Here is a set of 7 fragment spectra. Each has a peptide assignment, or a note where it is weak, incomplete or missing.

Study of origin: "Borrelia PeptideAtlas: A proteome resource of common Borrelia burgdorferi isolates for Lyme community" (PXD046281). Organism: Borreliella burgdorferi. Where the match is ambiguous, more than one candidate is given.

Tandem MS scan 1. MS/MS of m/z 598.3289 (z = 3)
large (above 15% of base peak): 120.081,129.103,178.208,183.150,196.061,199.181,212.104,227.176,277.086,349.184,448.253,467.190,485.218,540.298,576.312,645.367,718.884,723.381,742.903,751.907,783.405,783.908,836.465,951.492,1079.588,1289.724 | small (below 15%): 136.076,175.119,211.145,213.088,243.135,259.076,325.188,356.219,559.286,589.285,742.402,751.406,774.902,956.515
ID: LIEM(ox)PIKDLFQVSSR picked at isotope +1, 99%
Theoretical neutral mass: 1790.9601 Da | Precursor neutral mass: 1791.965 Da (M+1 peak)
Fragment annotation:
* 120.081 = imm(F)
* 175.119 = y1
* 183.150 = internal PI-CO
* 199.181 = a2
* 211.145 = internal PI
* 227.176 = b2
* 243.135 = internal IE
* 259.076 = internal EM(ox)-H2O
* 277.086 = internal EM(ox)
* 349.184 = y3
* 356.219 = b3
* 448.253 = y4
* 540.298 = y9++
* 559.286 = y5-NH3
* 576.312 = y5
* 645.367 = y11++
* 718.884 = y12++
* 723.381 = y6
* 751.406 = y13-CH4SO++
* 751.907 = y13-CH4SO++ isotope
* 783.405 = y13++
* 783.908 = y13++ isotope
* 836.465 = y7
* 951.492 = y8
* 956.515 = b8
* 1079.588 = y9
* 1289.724 = y11

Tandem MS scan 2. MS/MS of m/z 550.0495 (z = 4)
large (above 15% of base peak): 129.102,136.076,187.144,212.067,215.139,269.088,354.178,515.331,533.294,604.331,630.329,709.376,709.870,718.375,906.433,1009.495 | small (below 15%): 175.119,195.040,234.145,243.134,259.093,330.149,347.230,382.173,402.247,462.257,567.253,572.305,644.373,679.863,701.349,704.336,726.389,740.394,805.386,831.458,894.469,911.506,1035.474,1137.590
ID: none found
Precursor neutral mass: 2196.169 Da

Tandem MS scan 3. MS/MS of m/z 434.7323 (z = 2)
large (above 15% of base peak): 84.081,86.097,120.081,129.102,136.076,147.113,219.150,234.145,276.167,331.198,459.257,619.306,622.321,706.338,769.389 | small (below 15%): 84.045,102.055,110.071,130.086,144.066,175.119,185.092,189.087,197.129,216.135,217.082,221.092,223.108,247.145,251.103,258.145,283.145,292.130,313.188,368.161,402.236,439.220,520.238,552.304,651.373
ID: VFGLAM(ox)SK, 99%
Theoretical neutral mass: 867.4524 Da | Precursor mass error: -2.7 ppm | Precursor neutral mass: 867.450 Da
Fragment annotation:
* 84.081 = imm(K-NH3)
* 86.097 = imm(L/I)
* 120.081 = imm(F)
* 129.102 = y1-H2O
* 130.086 = y1-NH3
* 147.113 = y1
* 216.135 = y2-H2O
* 219.150 = a2
* 234.145 = y2
* 247.145 = b2
* 276.167 = a3
* 622.321 = y6
* 769.389 = y7

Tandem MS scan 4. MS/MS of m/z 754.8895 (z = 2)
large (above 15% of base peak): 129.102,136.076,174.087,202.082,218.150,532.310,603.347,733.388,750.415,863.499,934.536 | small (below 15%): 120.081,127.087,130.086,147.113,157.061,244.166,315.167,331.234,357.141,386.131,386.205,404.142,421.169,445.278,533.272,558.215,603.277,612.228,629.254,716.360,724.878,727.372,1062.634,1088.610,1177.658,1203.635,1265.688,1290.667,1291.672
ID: (ac)-NSSDKAIFASNLAK picked at isotope +1, 80%; or (ac)-N(deam)SSDKAIFASNLAK, 5%
Deamidation and a 13C precursor both add about 1 Da.
Precursor neutral mass: 1507.764 Da (M+1 peak)
Fragment annotation, taking the likeliest candidate:
* 120.081 = imm(F)
* 129.102 = y1-H2O
* 130.086 = y1-NH3
* 147.113 = y1
* 157.061 = b1
* 174.087 = internal SN-CO
* 202.082 = internal SN
* 218.150 = y2
* 315.167 = internal DKA
* 331.234 = y3
* 386.205 = internal ASNL
* 445.278 = y4
* 532.310 = y5
* 603.347 = y6
* 733.388 = y7-NH3
* 750.415 = y7
* 863.499 = y8
* 934.536 = y9
* 1062.634 = y10
* 1177.658 = y11

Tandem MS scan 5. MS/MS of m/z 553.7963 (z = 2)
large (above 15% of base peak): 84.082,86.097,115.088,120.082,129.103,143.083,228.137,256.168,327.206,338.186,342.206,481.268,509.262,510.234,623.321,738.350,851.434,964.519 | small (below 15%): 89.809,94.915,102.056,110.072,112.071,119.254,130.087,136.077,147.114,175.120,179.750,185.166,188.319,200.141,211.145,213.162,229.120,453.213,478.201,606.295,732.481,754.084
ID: (ac)-VILDIGDYR picked at isotope +1, 90%
Theoretical neutral mass: 1104.5815 Da | Precursor neutral mass: 1105.578 Da (M+1 peak)
Fragment annotation:
* 86.097 = imm(L/I)
* 136.077 = imm(Y)
* 175.120 = y1
* 229.120 = internal LD
* 338.186 = y2
* 342.206 = internal ILD
* 453.213 = y3
* 510.234 = y4
* 606.295 = y5-NH3
* 623.321 = y5
* 738.350 = y6
* 851.434 = y7
* 964.519 = y8

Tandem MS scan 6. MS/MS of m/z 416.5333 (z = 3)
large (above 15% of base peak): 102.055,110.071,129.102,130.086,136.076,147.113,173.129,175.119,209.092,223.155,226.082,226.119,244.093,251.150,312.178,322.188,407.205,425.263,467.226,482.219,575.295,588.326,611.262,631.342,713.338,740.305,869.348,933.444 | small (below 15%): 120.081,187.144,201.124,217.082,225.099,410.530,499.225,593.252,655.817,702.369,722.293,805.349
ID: HIKEEEC(cam)FR, 99%
Theoretical neutral mass: 1246.5765 Da | Precursor mass error: +1.3 ppm | Precursor neutral mass: 1246.578 Da
Fragment annotation:
* 102.055 = imm(E)
* 110.071 = imm(H)
* 120.081 = imm(F)
* 175.119 = y1
* 223.155 = a2
* 251.150 = b2
* 322.188 = y2
* 410.530 = prec-H2O+++
* 482.219 = y3
* 499.225 = y7++
* 593.252 = y4-H2O
* 611.262 = y4
* 722.293 = y5-H2O
* 740.305 = y5
* 869.348 = y6

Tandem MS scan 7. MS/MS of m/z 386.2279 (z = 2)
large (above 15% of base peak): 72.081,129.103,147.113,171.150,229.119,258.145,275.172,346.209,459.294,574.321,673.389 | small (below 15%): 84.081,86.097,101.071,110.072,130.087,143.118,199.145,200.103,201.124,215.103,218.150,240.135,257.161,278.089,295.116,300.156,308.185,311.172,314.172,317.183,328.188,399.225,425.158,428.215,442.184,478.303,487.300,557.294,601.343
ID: (ac)-GGRIAGAK, 99%
Theoretical neutral mass: 770.4399 Da | Precursor mass error: +1.8 ppm | Precursor neutral mass: 770.441 Da
Fragment annotation:
* 84.081 = imm(K-NH3)
* 86.097 = imm(L/I)
* 129.103 = y1-H2O
* 130.087 = y1-NH3
* 147.113 = y1
* 200.103 = internal AGA
* 201.124 = y2-NH3
* 218.150 = y2
* 257.161 = y3-H2O
* 258.145 = y3-NH3
* 275.172 = y3
* 346.209 = y4
* 459.294 = y5